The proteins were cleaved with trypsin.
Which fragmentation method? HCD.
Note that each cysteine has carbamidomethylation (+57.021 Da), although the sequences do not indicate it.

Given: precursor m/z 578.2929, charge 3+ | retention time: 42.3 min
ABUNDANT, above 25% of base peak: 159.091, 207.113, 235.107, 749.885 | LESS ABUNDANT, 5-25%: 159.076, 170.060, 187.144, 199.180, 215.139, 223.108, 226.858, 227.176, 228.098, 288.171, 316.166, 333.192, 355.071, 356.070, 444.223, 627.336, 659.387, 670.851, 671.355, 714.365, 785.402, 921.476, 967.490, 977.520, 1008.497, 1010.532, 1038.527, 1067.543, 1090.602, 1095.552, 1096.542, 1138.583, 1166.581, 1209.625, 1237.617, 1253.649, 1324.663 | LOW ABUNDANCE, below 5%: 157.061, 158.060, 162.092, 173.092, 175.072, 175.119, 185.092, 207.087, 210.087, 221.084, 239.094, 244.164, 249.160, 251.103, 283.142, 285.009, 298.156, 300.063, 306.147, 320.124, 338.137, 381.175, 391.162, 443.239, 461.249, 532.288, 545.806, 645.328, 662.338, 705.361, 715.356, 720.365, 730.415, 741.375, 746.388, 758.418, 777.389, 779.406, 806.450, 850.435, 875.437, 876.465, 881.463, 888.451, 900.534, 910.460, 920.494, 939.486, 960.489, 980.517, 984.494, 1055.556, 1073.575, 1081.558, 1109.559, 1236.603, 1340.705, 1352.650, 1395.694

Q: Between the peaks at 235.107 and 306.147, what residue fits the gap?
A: Peak-to-peak difference 71.040; matches alanine (A), residue mass 71.037.

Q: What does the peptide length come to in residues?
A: 15 residues long.

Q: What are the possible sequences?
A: YAASSYLTRTSAQWK [99%]

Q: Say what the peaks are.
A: 333.192 y2 | 461.249 y3 | 532.288 y4 | 720.365 y6 | 876.465 y7 | 977.520 y8 | 1090.602 y9 | 545.806 y9 2+ | 1253.649 y10 | 627.336 y10 2+ | 1340.705 y11 | 670.851 y11 2+ | 714.365 y12 2+ | 749.885 y13 2+ | 785.402 y14 2+ | 235.107 b2 | 306.147 b3 | 316.166 y2-NH3 | 443.239 y3-H2O | 444.223 y3-NH3 | 960.489 y8-NH3 | 1073.575 y9-NH3 | 662.338 y11-NH3 2+ | 705.361 y12-H2O 2+ | 741.375 y13-NH3 2+ | 1096.542 b10-H2O | 207.113 a2 | 157.061 internal SS-H2O | 159.076 internal AS | 175.072 internal SS | 187.144 internal LT-CO | 215.139 internal LT | 223.108 internal SY-CO | 251.103 internal SY | 320.124 internal SSY-H2O | 338.137 internal SSY | 159.091 imm W | 671.355 y11 2+ iso1